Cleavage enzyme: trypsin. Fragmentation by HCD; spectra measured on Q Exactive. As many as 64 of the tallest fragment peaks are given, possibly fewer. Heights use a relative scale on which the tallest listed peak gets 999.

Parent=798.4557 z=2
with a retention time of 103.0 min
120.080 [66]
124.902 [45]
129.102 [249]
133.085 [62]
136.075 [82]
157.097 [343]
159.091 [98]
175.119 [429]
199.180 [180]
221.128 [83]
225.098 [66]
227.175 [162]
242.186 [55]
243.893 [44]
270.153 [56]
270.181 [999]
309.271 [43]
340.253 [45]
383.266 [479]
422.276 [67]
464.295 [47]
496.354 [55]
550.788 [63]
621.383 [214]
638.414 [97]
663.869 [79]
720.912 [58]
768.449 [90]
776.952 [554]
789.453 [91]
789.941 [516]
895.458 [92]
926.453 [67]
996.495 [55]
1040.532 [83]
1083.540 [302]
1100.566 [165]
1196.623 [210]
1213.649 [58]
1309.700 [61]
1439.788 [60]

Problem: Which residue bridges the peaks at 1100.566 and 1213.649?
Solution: The difference is 113.083, which corresponds to leucine or isoleucine (L/I), residue mass 113.084.

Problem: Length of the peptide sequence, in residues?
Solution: 13 residues.

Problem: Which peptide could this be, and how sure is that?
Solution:
1. [+43.0058]-LILISTNC[+57.0215]PPLRR (confidence 90%)

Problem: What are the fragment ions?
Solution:
a1: 129.102
b1: 157.097
y1: 175.119
internal IL-CO: 199.180
internal IL: 227.175
a2: 242.186
b2: 270.181
b3: 383.266
b4: 496.354
y9 2+: 550.788
y5-NH3: 621.383
y5: 638.414
y11 2+: 663.869
p-H2O 2+: 789.453
p-NH3 2+: 789.941
y7-NH3: 895.458
y8-NH3: 996.495
y9-NH3: 1083.540
y9: 1100.566
y10-NH3: 1196.623
y10: 1213.649
y11-NH3: 1309.700

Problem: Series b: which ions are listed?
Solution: b1, b2, b3 and b4.

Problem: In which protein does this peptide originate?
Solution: Large ribosomal subunit protein eL30y (RPL30B, Q8VZ19), residues 45 to 57.